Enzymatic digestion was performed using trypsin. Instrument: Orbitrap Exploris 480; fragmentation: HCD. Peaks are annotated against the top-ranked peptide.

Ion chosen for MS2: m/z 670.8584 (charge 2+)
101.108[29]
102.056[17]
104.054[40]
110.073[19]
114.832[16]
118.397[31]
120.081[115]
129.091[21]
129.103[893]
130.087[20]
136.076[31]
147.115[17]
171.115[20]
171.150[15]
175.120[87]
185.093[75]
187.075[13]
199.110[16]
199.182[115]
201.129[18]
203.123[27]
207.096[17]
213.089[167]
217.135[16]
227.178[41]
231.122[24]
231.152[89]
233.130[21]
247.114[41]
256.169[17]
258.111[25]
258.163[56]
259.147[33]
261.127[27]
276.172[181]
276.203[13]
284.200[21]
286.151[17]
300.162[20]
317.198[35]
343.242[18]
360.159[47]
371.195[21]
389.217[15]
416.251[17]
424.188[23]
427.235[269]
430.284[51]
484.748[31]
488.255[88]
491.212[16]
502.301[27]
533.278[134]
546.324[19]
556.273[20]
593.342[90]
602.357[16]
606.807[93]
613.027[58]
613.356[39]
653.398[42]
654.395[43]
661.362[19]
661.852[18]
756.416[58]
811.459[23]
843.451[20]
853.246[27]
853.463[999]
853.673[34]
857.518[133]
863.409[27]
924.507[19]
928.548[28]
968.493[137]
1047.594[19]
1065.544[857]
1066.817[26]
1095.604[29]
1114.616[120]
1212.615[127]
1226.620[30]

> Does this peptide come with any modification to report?
No, there is none to report.

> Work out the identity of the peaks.
y7 (853.46); y9 (1065.54); y7 2+ (427.24); b2 (276.17); internal PD (213.09); y8 (968.49); y9 2+ (533.28); y10 (1212.62); Imm-F (120.08); y10 2+ (606.81); y5 (593.34); b4 (488.26); y1 (175.12); internal PD-CO (185.09); y6 (756.42); b2-H2O (258.16); y4 (430.28); internal FPD (360.16); y3 (317.20); b2-NH3 (259.15); y8 2+ (484.75); Imm-Y (136.08); a1 (101.11); internal PY (261.13); internal PYY (424.19); internal PY-CO (233.13); parent-H2O 2+ (661.85); internal IAA (256.17)

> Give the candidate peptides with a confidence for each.
KFPDPYYIAAR (very strong)

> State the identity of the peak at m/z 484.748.
m/z 484.748 is assigned as y8 2+, that is, the last 8 residues (DPYYIAAR), charge 2+.